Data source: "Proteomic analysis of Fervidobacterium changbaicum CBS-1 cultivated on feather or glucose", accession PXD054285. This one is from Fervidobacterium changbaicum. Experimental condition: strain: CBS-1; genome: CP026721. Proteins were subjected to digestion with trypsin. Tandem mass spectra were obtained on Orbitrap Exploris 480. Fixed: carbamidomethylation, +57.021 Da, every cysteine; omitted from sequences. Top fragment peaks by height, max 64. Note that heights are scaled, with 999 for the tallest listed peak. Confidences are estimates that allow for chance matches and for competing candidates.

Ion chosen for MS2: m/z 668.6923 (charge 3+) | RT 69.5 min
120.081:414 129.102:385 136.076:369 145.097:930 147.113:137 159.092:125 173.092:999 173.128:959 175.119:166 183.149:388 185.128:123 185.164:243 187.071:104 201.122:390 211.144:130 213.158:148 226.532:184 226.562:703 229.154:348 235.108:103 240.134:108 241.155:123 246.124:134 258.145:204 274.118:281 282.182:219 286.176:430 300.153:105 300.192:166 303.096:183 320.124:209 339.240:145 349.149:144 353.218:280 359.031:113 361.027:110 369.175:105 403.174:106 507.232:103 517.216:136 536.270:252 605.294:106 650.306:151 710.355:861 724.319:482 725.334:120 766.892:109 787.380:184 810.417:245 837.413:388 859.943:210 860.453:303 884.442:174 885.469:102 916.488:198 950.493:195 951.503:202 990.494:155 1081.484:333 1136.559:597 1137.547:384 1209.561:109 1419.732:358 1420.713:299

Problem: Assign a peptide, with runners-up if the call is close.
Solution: TALVSIPLKYMHNPYEK
Reliability: confident, 99%

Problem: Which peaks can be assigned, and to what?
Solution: b2 173.092, a2 145.097, y11^2 710.355, b3 286.176, y1-H2O 129.102, imm. Y 136.076, y11 1419.732, y8 1081.484, y4 536.270, y13^2 810.417, int LVS-H2O 282.182, y14^2 859.943, y2-H2O 258.145, y15^2 916.488, y6 787.380, int LVS 300.192, y5 650.306, int PLK 339.240, y1 147.113, y9 1209.561, y12^2 766.892, y9^2 605.294
Likely also present: TVGELIGSEFER, charge 2, m/z 668.84; its peaks: y1 175.119, b2 201.122, y6 724.319, y7 837.413, y8 950.493, y10 1136.559